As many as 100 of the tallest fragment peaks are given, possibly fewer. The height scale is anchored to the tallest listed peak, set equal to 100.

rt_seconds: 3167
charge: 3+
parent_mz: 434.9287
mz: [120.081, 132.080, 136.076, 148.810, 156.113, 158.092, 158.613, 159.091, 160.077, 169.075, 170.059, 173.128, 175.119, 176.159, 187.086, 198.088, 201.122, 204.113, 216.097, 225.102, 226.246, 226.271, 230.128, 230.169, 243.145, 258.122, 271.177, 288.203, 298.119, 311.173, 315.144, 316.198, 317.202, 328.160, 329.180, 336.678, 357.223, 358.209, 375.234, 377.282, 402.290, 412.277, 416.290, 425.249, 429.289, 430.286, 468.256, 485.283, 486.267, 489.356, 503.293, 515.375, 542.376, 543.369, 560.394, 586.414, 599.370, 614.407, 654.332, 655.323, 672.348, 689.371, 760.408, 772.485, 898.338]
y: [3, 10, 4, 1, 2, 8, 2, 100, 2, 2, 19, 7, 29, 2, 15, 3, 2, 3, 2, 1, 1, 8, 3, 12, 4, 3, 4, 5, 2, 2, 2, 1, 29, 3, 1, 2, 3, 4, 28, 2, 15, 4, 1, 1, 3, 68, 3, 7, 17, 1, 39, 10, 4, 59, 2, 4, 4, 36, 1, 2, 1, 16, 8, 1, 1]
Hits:
1. [+229.1629]-SLLAWQSLR [0.99]
Modifications: a TMT 6/10/11-plex tag on the N-terminus | Calculated mass: 1301.7659 Da | Mass error: -1.2 ppm | Intensity explained: 83% | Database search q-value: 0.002 | From protein: Plectin (PLEC, Q15149) | Position in protein: 1029-1037 | Observed mass: 1301.764 Da | Residues whose order the peaks leave open: none
Fragment assignments: 175.119 y1, 288.203 y2, 375.234 y3, 503.293 y4, 689.371 y5, 760.408 y6, 317.202 b1, 430.286 b2, 543.369 b3, 614.407 b4, 158.092 y1-NH3, 271.177 y2-NH3, 357.223 y3-H2O, 358.209 y3-NH3, 485.283 y4-H2O, 486.267 y4-NH3, 243.145 y4-H2O 2+, 672.348 y5-NH3, 336.678 y5-NH3 2+, 412.277 b2-H2O, 402.290 a2, 515.375 a3, 586.414 a4, 173.128 internal SL-CO, 198.088 internal QS-H2O, 201.122 internal SL, 216.097 internal QS, 230.128 internal AW-CO, 258.122 internal AW, 311.173 internal QSL-H2O, 315.144 internal WQ, 329.180 internal QSL, 159.091 immonium W, 230.169 cleaved tag

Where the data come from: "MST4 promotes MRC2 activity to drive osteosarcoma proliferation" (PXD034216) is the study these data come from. The material is from Homo sapiens. Conditions of this sample: strain: SaOS-2; material: osteosarcoma cells; tmt mix: MST4 overexpression and empty vector control, three replicates each. The peptides come from proteins digested with trypsin. The spectra come from Orbitrap Fusion, and fragmentation was by HCD.